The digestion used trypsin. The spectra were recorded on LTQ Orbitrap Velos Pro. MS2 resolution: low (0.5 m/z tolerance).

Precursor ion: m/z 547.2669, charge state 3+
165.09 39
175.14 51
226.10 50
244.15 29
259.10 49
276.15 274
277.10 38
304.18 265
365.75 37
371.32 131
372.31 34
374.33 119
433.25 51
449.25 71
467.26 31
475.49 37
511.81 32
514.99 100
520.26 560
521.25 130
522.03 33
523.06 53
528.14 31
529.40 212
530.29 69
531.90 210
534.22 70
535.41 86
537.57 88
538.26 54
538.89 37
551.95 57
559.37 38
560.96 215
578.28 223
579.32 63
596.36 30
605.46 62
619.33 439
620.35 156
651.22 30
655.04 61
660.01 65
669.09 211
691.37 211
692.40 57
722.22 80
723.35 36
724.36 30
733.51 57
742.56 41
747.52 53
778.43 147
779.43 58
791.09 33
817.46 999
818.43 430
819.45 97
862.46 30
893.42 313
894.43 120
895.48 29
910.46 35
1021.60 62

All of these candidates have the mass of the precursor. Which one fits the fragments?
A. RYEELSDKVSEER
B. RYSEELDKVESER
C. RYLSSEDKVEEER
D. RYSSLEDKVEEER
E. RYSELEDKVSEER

Answer: A (RYEELSDKVSEER). b and y ions matched to peaks: 21 for A, 14 for B, 8 for C, 6 for D and 15 for E.

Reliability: very high
Ions assigned: 175.14 y1; 304.18 y2; 374.33 y6++; 433.25 y3; 449.25 b3; 475.49 y8++; 520.26 y4; 521.25 y4 iso1; 531.90 y9++; 560.96 b9++; 578.28 b4; 579.32 b4 iso1; 596.36 y10++; 619.33 y5; 620.35 y5 iso1; 669.09 b11++; 691.37 b5; 692.40 b5 iso1; 742.56 y12++; 747.52 y6; 778.43 b6; 779.43 b6 iso1; 862.46 y7; 893.42 b7; 894.43 b7 iso1; 1021.60 b8